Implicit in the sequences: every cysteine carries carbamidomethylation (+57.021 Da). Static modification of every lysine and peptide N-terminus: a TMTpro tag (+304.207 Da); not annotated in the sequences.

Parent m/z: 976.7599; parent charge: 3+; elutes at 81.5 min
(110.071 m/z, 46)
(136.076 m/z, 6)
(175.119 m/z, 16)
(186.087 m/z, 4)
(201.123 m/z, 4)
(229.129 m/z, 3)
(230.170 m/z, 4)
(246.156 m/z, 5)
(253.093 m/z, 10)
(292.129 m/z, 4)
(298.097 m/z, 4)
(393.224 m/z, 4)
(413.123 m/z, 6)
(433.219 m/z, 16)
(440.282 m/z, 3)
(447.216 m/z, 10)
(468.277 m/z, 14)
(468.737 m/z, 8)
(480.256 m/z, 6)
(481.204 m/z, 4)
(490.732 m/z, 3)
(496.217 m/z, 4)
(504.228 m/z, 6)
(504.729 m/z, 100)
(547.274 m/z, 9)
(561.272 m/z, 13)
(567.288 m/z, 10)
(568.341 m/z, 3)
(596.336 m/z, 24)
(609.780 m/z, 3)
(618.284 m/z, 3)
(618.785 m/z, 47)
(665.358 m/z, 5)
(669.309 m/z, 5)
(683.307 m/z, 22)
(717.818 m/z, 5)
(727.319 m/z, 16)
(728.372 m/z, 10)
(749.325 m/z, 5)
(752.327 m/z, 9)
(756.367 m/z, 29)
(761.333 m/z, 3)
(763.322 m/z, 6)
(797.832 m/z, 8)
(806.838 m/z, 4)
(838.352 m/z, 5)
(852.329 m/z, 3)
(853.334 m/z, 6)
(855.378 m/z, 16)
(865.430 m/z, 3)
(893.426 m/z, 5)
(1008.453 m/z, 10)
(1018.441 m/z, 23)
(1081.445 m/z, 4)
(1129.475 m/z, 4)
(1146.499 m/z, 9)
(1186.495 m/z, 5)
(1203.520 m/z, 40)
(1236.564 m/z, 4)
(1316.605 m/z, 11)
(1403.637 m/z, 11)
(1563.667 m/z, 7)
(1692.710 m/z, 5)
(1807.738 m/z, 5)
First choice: YQCHDIDECSLGQYQCSSFAR [secure]
PTMs: only the fixed ones | Chemical formula: C116[13C]7H183N33[15N]2O42S3 | Error: -0.6 ppm | Bonds covered: 20 of 20
What each peak is:
(110.071 m/z, 46) "imm H"
(136.076 m/z, 6) "imm Y"
(175.119 m/z, 16) "y1"
(186.087 m/z, 4) "GQ internal"
(201.123 m/z, 4) "SL internal"
(229.129 m/z, 3) "y2-NH3"
(230.170 m/z, 4) "unknown"
(246.156 m/z, 5) "y2"
(253.093 m/z, 10) "HD internal"
(292.129 m/z, 4) "QY internal"
(298.097 m/z, 4) "CH internal"
(393.224 m/z, 4) "y3"
(413.123 m/z, 6) "CHD internal"
(433.219 m/z, 16) "unknown"
(440.282 m/z, 3) "a1"
(447.216 m/z, 10) "b4++"
(468.277 m/z, 14) "b1"
(468.737 m/z, 8) "unknown"
(480.256 m/z, 6) "y4"
(481.204 m/z, 4) "HDID internal"
(490.732 m/z, 3) "unknown"
(496.217 m/z, 4) "b5-NH3++"
(504.228 m/z, 6) "unknown"
(504.729 m/z, 100) "b5++"
(547.274 m/z, 9) "unknown"
(561.272 m/z, 13) "b6++"
(567.288 m/z, 10) "y5"
(568.341 m/z, 3) "a2"
(596.336 m/z, 24) "b2"
(609.780 m/z, 3) "b7-H2O++"
(618.284 m/z, 3) "unknown"
(618.785 m/z, 47) "b7++"
(665.358 m/z, 5) "unknown"
(669.309 m/z, 5) "unknown"
(683.307 m/z, 22) "b8++"
(717.818 m/z, 5) "unknown"
(727.319 m/z, 16) "y6"
(728.372 m/z, 10) "a3"
(749.325 m/z, 5) "unknown"
(752.327 m/z, 9) "unknown"
(756.367 m/z, 29) "b3"
(761.333 m/z, 3) "unknown"
(763.322 m/z, 6) "b9++"
(797.832 m/z, 8) "b10-H2O++"
(806.838 m/z, 4) "b10++"
(838.352 m/z, 5) "y7-NH3"
(852.329 m/z, 3) "unknown"
(853.334 m/z, 6) "unknown"
(855.378 m/z, 16) "y7"
(865.430 m/z, 3) "a4"
(893.426 m/z, 5) "b4"
(1008.453 m/z, 10) "b5"
(1018.441 m/z, 23) "y8"
(1081.445 m/z, 4) "unknown"
(1129.475 m/z, 4) "y9-NH3"
(1146.499 m/z, 9) "y9"
(1186.495 m/z, 5) "y10-NH3"
(1203.520 m/z, 40) "y10"
(1236.564 m/z, 4) "b7"
(1316.605 m/z, 11) "y11"
(1403.637 m/z, 11) "y12"
(1563.667 m/z, 7) "y13"
(1692.710 m/z, 5) "y14"
(1807.738 m/z, 5) "y15"

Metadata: The sample was prepared from Homo sapiens. Protein cleavage by trypsin. Data were collected with HCD fragmentation on Orbitrap Exploris 480.